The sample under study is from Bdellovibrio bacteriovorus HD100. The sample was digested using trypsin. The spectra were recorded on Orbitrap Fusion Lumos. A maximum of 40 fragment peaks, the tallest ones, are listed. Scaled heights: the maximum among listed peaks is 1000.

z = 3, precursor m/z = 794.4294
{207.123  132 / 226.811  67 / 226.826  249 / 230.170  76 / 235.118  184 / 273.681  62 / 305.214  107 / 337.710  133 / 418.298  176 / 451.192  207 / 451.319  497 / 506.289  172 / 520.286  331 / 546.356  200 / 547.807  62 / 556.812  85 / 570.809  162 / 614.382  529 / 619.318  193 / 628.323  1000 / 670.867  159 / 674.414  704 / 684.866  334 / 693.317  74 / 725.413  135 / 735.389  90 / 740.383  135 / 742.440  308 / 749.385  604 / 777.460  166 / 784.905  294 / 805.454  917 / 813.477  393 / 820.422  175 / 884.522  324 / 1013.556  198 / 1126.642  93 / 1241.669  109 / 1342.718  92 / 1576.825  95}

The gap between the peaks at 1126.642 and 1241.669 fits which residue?
The gap comes to 115.027. The residue that fits is aspartate (D), residue mass 115.027.

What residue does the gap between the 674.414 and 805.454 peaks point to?
Subtraction gives 131.040, which matches the residue mass of methionine (M) (131.040).

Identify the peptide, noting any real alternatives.
[+304.2071]-LQQMPHTDLEAAQYK[+304.2071] [confident]

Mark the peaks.
207.123 int PH-CO | 235.118 int PH | 305.214 tag ion | 418.298 b1+ | 451.192 int PHTD | 451.319 y1+ | 520.286 b6++ | 546.356 b2+ | 570.809 b7++ | 614.382 y2+ | 619.318 b8-H2O++ | 628.323 b8++ | 674.414 b3+ | 684.866 b9++ | 693.317 int PHTDLE | 725.413 y3-NH3+ | 740.383 y10++ | 742.440 y3+ | 749.385 b10++ | 777.460 a4+ | 784.905 b11++ | 805.454 b4+ | 813.477 y4+ | 820.422 b12++ | 884.522 y5+ | 1013.556 y6+ | 1126.642 y7+ | 1241.669 y8+ | 1342.718 y9+ | 1576.825 y11+